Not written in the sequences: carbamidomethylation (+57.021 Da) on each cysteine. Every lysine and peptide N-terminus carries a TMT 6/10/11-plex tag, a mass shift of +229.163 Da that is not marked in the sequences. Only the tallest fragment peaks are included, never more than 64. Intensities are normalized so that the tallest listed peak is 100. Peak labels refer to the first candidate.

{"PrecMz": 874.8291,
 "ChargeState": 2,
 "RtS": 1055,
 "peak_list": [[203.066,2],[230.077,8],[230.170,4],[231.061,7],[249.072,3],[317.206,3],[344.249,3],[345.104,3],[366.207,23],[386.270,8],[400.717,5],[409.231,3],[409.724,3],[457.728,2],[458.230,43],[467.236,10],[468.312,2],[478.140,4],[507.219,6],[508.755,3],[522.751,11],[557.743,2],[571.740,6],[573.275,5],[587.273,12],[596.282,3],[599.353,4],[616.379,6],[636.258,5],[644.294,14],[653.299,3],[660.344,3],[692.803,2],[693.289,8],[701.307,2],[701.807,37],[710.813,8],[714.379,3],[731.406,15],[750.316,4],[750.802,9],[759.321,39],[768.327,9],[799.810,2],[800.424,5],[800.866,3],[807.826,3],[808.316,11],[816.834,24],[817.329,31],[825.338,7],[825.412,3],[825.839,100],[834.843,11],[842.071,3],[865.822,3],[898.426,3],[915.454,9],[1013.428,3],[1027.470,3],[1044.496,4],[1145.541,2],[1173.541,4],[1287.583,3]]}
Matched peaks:
precursor-98(2+): 825.839
b6-98(2+): 458.230
b11-98(2+): 759.321
b10-98(2+): 701.807
b4: 731.406
b9-98(2+): 644.294
b8-98(2+): 587.273
b7-98(2+): 522.751
b11(2+): 808.316
b6-98: 915.454
b10(2+): 750.802
b9(2+): 693.289
b1: 386.270
ND internal: 230.077
y2-18: 231.061
b7(2+): 571.740
b6(2+): 507.219
b3: 616.379
b8(2+): 636.258
b5-98: 800.424
b7-98: 1044.496
b8-98: 1173.541
whole tag: 230.170
b3-17: 599.353
y4: 478.140
b4-17: 714.379
y2: 249.072
precursor-18(2+): 865.822
NDD internal: 345.104
b9-98: 1287.583
b6: 1013.428
b2-17: 468.312
Hits:
1. RVMDS[Phospho]DEENDDD 0.99
PTMs: phosphorylation on S5 | Theoretical neutral mass: 1747.6447 Da | Mass error: -0.6 ppm | Matched intensity: 67% | From protein: Programmed cell death protein 5 (pdcd5, Q7ZUZ4) | Position in protein: 117-128 | Taxon: Danio rerio | Stretches of unproven order: V2-M3, S5-D6

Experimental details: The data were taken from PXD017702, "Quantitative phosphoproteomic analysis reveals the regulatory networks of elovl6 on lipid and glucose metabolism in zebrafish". Sample from Danio rerio. Recorded for this sample: material: liver; extract: IMAC phosphopeptide enrichment; tmt mix: wild type and elovl6 knockout livers. Enzyme used for proteolysis: trypsin. Instrument used: Q Exactive Plus. Fragmentation used: HCD.